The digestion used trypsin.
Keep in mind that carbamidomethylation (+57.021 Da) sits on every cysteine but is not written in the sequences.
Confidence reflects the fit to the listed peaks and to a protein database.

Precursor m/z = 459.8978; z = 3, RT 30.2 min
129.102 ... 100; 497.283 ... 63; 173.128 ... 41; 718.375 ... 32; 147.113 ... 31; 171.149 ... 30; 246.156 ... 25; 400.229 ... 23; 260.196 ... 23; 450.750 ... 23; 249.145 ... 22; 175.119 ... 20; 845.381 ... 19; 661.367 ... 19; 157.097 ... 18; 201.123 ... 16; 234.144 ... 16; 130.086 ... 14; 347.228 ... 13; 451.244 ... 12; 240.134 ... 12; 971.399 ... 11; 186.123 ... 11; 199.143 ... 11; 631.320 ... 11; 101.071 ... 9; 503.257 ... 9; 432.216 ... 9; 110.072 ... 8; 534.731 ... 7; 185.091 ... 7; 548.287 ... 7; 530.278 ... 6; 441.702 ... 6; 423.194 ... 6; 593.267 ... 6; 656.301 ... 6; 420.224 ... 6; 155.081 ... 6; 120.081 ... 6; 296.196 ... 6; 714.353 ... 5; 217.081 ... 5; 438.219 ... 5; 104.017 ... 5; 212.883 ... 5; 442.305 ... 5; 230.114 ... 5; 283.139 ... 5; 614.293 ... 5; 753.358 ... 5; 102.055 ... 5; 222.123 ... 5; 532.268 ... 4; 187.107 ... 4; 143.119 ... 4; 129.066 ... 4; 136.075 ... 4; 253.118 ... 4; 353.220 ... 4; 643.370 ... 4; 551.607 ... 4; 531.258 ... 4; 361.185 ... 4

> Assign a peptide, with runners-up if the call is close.
* VVATTQM[Oxidation]QAADAR 99%

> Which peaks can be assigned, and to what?
175.119 -> y1; 246.156 -> y2; 361.185 -> y3; 432.216 -> y4; 503.257 -> y5; 631.320 -> y6; 199.143 -> b2; 614.293 -> y6-NH3; 714.353 -> y7-CH4SO; 353.220 -> b4-H2O; 171.149 -> a2; 101.071 -> Imm-Q

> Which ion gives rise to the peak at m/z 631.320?
The identity of the m/z 631.320 peak is y6: the last 6 residues (QAADAR), charge 1+.